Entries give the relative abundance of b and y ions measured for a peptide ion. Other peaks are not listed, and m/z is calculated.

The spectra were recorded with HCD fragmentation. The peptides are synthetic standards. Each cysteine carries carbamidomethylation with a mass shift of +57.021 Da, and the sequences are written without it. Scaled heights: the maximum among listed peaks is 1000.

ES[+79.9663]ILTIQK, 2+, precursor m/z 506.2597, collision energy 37
```text
pk 147.11 280 <y1>
pk 275.17 620 <y2>
pk 297.05 60 <b2>
pk 301.70 30 <y5(2+)>
pk 388.26 390 <y3>
pk 410.13 20 <b3>
pk 489.30 1000 <y4>
pk 602.39 790 <y5>
pk 715.47 40 <y6>
```

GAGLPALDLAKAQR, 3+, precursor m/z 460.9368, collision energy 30
```text
pk 129.07 60 <b2>
pk 175.12 20 <y1>
pk 186.09 190 <b3>
pk 299.17 50 <b4>
pk 303.18 10 <y2>
pk 343.72 30 <y6(2+)>
pk 374.21 70 <y3>
pk 401.23 40 <y7(2+)>
pk 457.77 130 <y8(2+)>
pk 493.29 130 <y9(2+)>
pk 502.31 90 <y4>
pk 541.82 1000 <y10(2+)>
pk 573.35 130 <y5>
pk 626.87 50 <y12(2+)>
pk 686.43 110 <y6>
pk 801.46 140 <y7>
pk 914.54 110 <y8>
pk 985.58 50 <y9>
pk 1082.63 20 <y10>
```

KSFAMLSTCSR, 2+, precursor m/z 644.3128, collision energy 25
```text
pk 175.12 120 <y1>
pk 216.13 185 <b2>
pk 262.15 43 <y2>
pk 363.20 43 <b3>
pk 422.18 65 <y3>
pk 434.24 141 <b4>
pk 523.23 152 <y4>
pk 565.28 174 <b5>
pk 610.26 598 <y5>
pk 678.36 206 <b6>
pk 723.35 565 <y6>
pk 765.40 43 <b7>
pk 854.39 522 <y7>
pk 925.42 348 <y8>
pk 1072.49 489 <y9>
pk 1113.51 65 <b10>
pk 1159.52 1000 <y10>
```

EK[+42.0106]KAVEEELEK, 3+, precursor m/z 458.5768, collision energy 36
```text
pk 147.11 1000 <y1>
pk 276.16 790 <y2>
pk 300.16 130 <b2>
pk 389.24 760 <y3>
pk 428.25 160 <b3>
pk 499.29 170 <b4>
pk 518.28 510 <y4>
pk 598.36 50 <b5>
pk 647.32 640 <y5>
pk 776.37 480 <y6>
pk 875.44 100 <y7>
pk 946.47 90 <y8>
```

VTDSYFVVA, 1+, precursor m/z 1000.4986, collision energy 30
```text
pk 189.12 200 <y2>
pk 201.12 263 <b2>
pk 316.15 263 <b3>
pk 403.18 263 <b4>
pk 566.25 453 <b5>
pk 713.31 1000 <b6>
pk 812.38 253 <b7>
```

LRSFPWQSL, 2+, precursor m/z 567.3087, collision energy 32
```text
pk 132.10 300 <y1>
pk 219.13 580 <y2>
pk 252.65 20 <b4(2+)>
pk 270.19 60 <b2>
pk 301.18 290 <b5(2+)>
pk 347.19 50 <y3>
pk 357.22 80 <b3>
pk 394.22 180 <b6(2+)>
pk 458.25 90 <b7(2+)>
pk 501.76 30 <b8(2+)>
pk 504.29 1000 <b4>
pk 601.35 150 <b5>
pk 630.32 60 <y5>
pk 787.42 910 <b6>
pk 915.48 690 <b7>
pk 1002.52 90 <b8>
pk 1020.53 20 <y8>
```

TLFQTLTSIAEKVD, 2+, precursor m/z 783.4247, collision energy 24
```text
pk 134.04 20 <y1>
pk 215.14 1000 <b2>
pk 233.11 320 <y2>
pk 361.21 650 <y3>
pk 362.21 430 <b3>
pk 490.27 540 <b4>
pk 561.29 660 <y5>
pk 591.31 260 <b5>
pk 602.82 80 <y11(2+)>
pk 667.37 640 <b12(2+)>
pk 674.37 210 <y6>
pk 676.36 770 <y12(2+)>
pk 704.40 260 <b6>
pk 716.91 630 <b13(2+)>
pk 732.90 10 <y13(2+)>
pk 761.40 430 <y7>
pk 805.45 140 <b7>
pk 862.45 680 <y8>
pk 892.48 50 <b8>
pk 975.54 340 <y9>
pk 1005.56 70 <b9>
pk 1076.58 660 <y10>
pk 1204.64 290 <y11>
pk 1205.64 280 <b11>
pk 1333.74 100 <b12>
pk 1351.71 360 <y12>
```

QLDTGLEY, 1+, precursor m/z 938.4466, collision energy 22
```text
pk 242.15 40 <b2>
pk 311.12 60 <y2>
pk 357.18 80 <b3>
pk 424.21 40 <y3>
pk 458.22 170 <b4>
pk 481.23 50 <y4>
pk 515.25 220 <b5>
pk 582.28 230 <y5>
pk 628.33 710 <b6>
pk 697.30 220 <y6>
pk 757.37 1000 <b7>
pk 810.39 20 <y7>
```

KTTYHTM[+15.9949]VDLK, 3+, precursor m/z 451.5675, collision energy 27
```text
pk 147.11 260 <y1>
pk 230.15 20 <b2>
pk 260.20 1000 <y2>
pk 316.16 40 <b5(2+)>
pk 361.69 30 <y6(2+)>
pk 366.69 20 <b6(2+)>
pk 375.22 20 <y3>
pk 430.22 140 <y7(2+)>
pk 474.29 30 <y4>
pk 489.74 30 <b8(2+)>
pk 494.26 30 <b4>
pk 511.75 60 <y8(2+)>
pk 547.25 510 <b9(2+)>
pk 562.28 100 <y9(2+)>
pk 603.79 110 <b10(2+)>
pk 612.80 320 <y10(2+)>
pk 621.33 30 <y5>
pk 631.32 40 <b5>
pk 722.38 60 <y6>
pk 859.43 20 <y7>
```

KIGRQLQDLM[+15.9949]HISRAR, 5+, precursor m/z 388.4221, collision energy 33
```text
pk 175.12 290 <y1>
pk 201.63 20 <y3(2+)>
pk 242.19 10 <b2>
pk 245.15 120 <y4(2+)>
pk 246.16 60 <y2>
pk 247.15 190 <y6(3+)>
pk 296.16 10 <y7(3+)>
pk 301.69 450 <y5(2+)>
pk 333.86 40 <y8(3+)>
pk 348.73 140 <b6(2+)>
pk 370.22 1000 <y6(2+)>
pk 402.26 10 <y3>
pk 443.74 180 <y7(2+)>
pk 470.27 250 <b8(2+)>
pk 489.29 100 <y4>
pk 500.28 70 <y8(2+)>
pk 557.79 90 <y9(2+)>
pk 566.31 170 <y14(3+)>
pk 602.37 70 <y5>
pk 621.82 20 <y10(2+)>
pk 739.43 20 <y6>
```

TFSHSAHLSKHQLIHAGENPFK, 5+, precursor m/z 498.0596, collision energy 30
```text
pk 147.11 721 <y1>
pk 249.12 512 <b2>
pk 294.18 116 <y2>
pk 336.16 70 <b3>
pk 381.69 70 <y7(2+)>
pk 384.67 209 <b7(2+)>
pk 391.23 651 <y3>
pk 450.22 674 <y8(2+)>
pk 464.25 465 <y12(3+)>
pk 473.21 70 <b4>
pk 505.28 279 <y4>
pk 506.76 116 <y9(2+)>
pk 535.95 256 <y14(3+)>
pk 573.65 140 <y15(3+)>
pk 575.64 70 <b15(3+)>
pk 599.32 93 <b16(3+)>
pk 617.31 604 <b11(2+)>
pk 618.32 70 <b17(3+)>
pk 619.34 488 <y16(3+)>
pk 627.34 302 <y11(2+)>
pk 634.32 209 <y5>
pk 643.01 140 <y17(3+)>
pk 661.34 256 <b18(3+)>
pk 672.03 791 <y18(3+)>
pk 691.34 837 <y6>
pk 695.86 558 <y12(2+)>
pk 699.35 582 <b19(3+)>
pk 762.38 1000 <y7>
pk 768.34 93 <b7>
pk 803.43 326 <y14(2+)>
pk 899.44 488 <y8>
```

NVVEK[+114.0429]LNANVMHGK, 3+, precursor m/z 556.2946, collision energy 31
```text
pk 147.11 70 <y1>
pk 204.13 190 <y2>
pk 214.12 510 <b2>
pk 313.19 90 <b3>
pk 341.19 270 <y3>
pk 378.69 30 <y7(2+)>
pk 435.72 30 <y8(2+)>
pk 442.23 30 <b4>
pk 472.23 240 <y4>
pk 492.26 50 <y9(2+)>
pk 571.30 120 <y5>
pk 613.33 410 <y10(2+)>
pk 677.85 260 <y11(2+)>
pk 685.35 220 <y6>
pk 727.38 1000 <y12(2+)>
pk 732.37 110 <b12(2+)>
pk 756.38 230 <y7>
pk 776.92 100 <y13(2+)>
pk 870.43 460 <y8>
pk 982.53 30 <b8>
pk 983.51 370 <y9>
pk 1225.65 60 <y10>
```

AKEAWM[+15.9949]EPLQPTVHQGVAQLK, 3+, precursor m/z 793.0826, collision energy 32
```text
pk 147.11 448 <y1>
pk 200.14 276 <b2>
pk 260.20 207 <y2>
pk 329.18 276 <b3>
pk 388.26 69 <y3>
pk 400.22 241 <b4>
pk 431.69 69 <b7(2+)>
pk 440.75 207 <y8(2+)>
pk 459.29 138 <y4>
pk 480.22 138 <b8(2+)>
pk 490.29 69 <y9(2+)>
pk 586.30 138 <b5>
pk 589.34 379 <y11(2+)>
pk 615.38 345 <y6>
pk 733.33 138 <b6>
pk 743.44 310 <y7>
pk 749.37 69 <b13(2+)>
pk 758.44 379 <y14(2+)>
pk 862.38 276 <b7>
pk 880.50 586 <y8>
pk 881.93 69 <b15(2+)>
pk 896.47 138 <y16(2+)>
pk 910.44 69 <b16(2+)>
pk 979.57 138 <y9>
pk 989.51 103 <y17(2+)>
pk 1072.51 241 <b9>
pk 1080.62 138 <y10>
pk 1089.55 69 <y19(2+)>
pk 1177.67 1000 <y11>
pk 1200.57 241 <b10>
pk 1515.86 138 <y14>
```